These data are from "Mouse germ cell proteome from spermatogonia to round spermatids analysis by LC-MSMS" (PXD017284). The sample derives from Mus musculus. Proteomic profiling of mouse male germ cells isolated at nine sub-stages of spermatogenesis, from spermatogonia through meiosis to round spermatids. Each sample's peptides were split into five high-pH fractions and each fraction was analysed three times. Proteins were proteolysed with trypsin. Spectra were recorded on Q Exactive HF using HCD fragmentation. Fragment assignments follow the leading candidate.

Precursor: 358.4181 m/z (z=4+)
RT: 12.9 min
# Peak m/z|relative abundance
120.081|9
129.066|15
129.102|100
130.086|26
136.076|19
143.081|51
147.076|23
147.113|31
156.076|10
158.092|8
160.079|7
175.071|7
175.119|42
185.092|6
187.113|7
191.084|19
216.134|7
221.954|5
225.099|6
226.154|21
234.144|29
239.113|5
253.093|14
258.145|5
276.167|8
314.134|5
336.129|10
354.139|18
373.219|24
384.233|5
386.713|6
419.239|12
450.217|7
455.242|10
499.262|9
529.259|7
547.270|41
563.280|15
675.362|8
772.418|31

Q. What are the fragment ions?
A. 147.113 y1, 234.144 y2, 450.217 y4, 547.270 y5, 675.362 y6, 772.418 y7, 386.713 y7++, 258.145 y7+++, 455.242 y8++, 563.280 y10++, 175.071 b2, 129.102 y1-H2O, 130.086 y1-NH3, 216.134 y2-H2O, 529.259 y5-H2O, 147.076 a2, 314.134 internal PSE, 336.129 internal TDH-H2O, 354.139 internal TDH

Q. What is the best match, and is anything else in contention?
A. SSMTDHPKPSESK, probability 0.99